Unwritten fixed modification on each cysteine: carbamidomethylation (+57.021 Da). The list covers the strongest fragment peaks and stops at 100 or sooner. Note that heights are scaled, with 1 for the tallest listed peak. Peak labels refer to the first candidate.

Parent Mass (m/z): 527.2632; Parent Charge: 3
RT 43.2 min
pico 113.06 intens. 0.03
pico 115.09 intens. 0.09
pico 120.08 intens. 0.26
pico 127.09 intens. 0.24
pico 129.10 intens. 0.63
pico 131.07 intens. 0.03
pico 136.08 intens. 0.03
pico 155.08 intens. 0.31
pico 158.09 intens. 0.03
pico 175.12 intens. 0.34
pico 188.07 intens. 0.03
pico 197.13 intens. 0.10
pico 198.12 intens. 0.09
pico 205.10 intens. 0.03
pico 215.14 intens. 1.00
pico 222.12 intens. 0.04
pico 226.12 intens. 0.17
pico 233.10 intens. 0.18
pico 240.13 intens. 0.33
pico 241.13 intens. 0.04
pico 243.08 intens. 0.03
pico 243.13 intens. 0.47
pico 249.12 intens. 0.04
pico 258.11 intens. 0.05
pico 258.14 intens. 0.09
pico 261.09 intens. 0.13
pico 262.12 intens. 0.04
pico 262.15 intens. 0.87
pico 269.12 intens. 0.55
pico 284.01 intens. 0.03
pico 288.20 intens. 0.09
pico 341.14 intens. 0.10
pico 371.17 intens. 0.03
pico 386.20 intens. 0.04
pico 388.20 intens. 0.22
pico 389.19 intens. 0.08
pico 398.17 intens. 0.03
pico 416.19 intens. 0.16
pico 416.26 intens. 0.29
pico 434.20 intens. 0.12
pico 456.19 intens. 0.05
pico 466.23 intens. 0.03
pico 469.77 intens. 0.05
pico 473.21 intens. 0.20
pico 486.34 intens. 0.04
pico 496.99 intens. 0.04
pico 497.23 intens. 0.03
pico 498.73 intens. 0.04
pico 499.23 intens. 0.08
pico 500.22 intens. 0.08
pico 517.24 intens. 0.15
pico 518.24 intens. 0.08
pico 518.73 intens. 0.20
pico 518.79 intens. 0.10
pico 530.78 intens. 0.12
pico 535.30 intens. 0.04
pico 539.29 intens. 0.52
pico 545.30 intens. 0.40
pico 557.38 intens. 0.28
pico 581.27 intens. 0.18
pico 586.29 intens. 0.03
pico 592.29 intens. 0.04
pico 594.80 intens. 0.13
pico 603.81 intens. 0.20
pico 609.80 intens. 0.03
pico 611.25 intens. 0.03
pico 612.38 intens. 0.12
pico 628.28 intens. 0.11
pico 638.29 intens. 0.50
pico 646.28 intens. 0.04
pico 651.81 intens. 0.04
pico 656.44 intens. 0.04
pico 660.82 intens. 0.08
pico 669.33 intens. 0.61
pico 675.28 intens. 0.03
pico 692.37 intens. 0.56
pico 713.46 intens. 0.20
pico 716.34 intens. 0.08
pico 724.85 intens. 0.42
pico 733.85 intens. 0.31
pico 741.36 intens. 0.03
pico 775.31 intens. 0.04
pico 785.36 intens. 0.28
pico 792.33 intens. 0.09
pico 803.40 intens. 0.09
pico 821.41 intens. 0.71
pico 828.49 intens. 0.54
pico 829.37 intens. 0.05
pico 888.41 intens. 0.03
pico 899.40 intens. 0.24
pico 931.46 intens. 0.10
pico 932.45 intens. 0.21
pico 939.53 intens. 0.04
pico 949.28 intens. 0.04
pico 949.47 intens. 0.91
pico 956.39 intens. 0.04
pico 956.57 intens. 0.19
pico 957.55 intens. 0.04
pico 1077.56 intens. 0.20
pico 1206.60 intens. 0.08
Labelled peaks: {"175.12": "y1", "288.20": "y2", "416.26": "y3", "545.30": "y4", "692.37": "y5", "821.41": "y6", "949.47": "y7", "1077.56": "y8", "539.29": "y8++", "1206.60": "y9", "603.81": "y9++", "669.33": "y10++", "733.85": "y11++", "243.13": "b2", "888.41": "b7", "518.24": "b8++", "158.09": "y1-NH3", "803.40": "y6-H2O", "931.46": "y7-H2O", "932.45": "y7-NH3", "466.23": "y7-H2O++", "530.78": "y8-NH3++", "594.80": "y9-H2O++", "660.82": "y10-NH3++", "724.85": "y11-H2O++", "741.36": "b6-H2O", "215.14": "a2", "233.10": "internal-EM-CO", "240.13": "internal-EK-H2O", "243.08": "internal-EM-H2O", "258.11": "internal-QE", "258.14": "internal-EK", "261.09": "internal-EM", "386.20": "internal-EKQ", "517.24": "internal-MEKQ", "120.08": "F immonium"}
Top candidate: LEMEKQEFEQLR, probability 99%
Mods: none; Elemental formula: C68H110N18O23S; Precursor mass error: -2.2 ppm; Matched intensity: 52%; Bond coverage: 11 of 11; Organism: Homo sapiens

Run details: The sample analysed here came from Homo sapiens. Peptides were generated by digestion with trypsin. MS2 fragmentation method: HCD.